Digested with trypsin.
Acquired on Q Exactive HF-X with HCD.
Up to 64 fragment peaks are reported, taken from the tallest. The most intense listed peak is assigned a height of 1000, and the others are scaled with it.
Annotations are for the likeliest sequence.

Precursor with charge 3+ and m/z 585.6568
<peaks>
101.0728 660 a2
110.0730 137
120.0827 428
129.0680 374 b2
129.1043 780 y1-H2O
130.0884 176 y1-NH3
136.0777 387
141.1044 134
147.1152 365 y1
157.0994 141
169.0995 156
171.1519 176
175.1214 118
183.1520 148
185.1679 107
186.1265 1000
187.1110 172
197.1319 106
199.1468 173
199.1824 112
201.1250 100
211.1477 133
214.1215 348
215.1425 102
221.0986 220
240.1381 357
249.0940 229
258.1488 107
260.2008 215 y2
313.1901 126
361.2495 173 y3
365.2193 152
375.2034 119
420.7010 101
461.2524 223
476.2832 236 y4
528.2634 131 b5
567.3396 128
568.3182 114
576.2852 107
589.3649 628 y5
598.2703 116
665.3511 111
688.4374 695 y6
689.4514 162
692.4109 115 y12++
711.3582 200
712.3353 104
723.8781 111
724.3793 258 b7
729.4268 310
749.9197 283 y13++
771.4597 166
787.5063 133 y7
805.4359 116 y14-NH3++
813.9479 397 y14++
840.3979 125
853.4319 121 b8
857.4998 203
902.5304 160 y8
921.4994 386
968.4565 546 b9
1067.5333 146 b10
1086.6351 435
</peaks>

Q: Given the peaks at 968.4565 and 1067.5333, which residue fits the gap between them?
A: The residue mass of valine (V) is 99.0684, which matches the gap of 99.0768.

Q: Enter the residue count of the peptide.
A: The peptide has 16 residues.

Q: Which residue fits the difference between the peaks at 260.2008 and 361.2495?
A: Gap: 101.0487 | Match: threonine (T) | Residue mass: 101.0477

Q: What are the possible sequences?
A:
1. GAQDRPVEDVVIN(deam)TIK, near certain

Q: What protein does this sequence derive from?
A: Peptidyl-prolyl cis-trans isomerase (BTBSAS_220004, A0A1D2LSK3, Brochothrix thermosphacta), residues 178 to 193.

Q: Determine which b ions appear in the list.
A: b2, b5, b7, b8, b9 and b10.

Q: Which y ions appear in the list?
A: y1, y2, y3, y4, y5, y6, y7, y8, y12, y13 and y14.